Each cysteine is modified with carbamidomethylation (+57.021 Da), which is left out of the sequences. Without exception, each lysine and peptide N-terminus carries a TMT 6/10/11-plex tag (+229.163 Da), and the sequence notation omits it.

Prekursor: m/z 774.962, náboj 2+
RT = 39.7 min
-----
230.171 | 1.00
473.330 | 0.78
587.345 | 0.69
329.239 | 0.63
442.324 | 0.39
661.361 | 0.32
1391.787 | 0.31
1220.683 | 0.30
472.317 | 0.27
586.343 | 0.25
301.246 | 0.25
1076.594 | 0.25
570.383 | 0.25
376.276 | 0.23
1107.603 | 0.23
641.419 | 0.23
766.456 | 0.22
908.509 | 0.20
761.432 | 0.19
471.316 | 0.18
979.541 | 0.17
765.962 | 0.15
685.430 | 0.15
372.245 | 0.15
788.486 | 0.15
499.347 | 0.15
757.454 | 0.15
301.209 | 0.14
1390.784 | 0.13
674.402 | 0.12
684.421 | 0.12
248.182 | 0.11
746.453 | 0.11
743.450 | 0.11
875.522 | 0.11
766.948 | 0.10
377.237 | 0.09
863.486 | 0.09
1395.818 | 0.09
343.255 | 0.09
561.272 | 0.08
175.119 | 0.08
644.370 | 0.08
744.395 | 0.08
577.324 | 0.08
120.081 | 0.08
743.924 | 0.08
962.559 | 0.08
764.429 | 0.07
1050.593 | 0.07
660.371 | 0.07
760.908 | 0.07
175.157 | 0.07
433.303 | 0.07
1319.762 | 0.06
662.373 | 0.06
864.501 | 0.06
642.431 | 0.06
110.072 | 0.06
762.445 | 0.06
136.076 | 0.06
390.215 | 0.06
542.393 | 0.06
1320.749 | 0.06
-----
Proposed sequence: VLGAAFSSNPK
Est. probability: 0.99
Formula: C65[13C]8H119N15[15N]2O19 | Theoretical neutral mass: 1547.9077 Da | Intensity explained: 55% | Bond coverage: 10 of 10 | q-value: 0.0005 | Source protein: Nucleotide exchange factor SIL1 (Sil1, Q6P6S4) | Residues: 253-263 | Organism: Rattus norvegicus | Precursor neutral mass: 1547.909 Da | Order not fixed by the main ion series: none
Fragment matches: 376.28 -> y1 +K, 473.33 -> y2 +P, 674.40 -> y4 +SN, 761.43 -> y5 +S, 908.51 -> y6 +F, 979.54 -> y7 +A, 1050.59 -> y8 +A, 1107.60 -> y9 +G, 1220.68 -> y10 +L, 329.24 -> b1 +V, 442.32 -> b2 +L, 499.35 -> b3 +G, 570.38 -> b4 +A, 641.42 -> b5 +A, 788.49 -> b6 +F, 875.52 -> b7 +S, 962.56 -> b8 +S, 1076.59 -> b9 +N, 301.25 -> a1, 765.96 -> parent-H2O++, 766.46 -> parent-NH3++, 120.08 -> immonium F, 230.17 -> tag ion

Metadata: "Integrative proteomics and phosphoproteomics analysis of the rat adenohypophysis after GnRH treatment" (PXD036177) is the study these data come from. Sampled organism(s): Rattus norvegicus. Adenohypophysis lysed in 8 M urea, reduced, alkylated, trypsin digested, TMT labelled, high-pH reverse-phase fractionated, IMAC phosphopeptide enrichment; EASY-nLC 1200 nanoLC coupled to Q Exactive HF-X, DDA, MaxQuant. Sample conditions: material: adenohypophysis; multiplexed conditions: negative control and GnRH (gonadorelin) treated. The sample was digested using trypsin. The spectra were recorded with HCD fragmentation.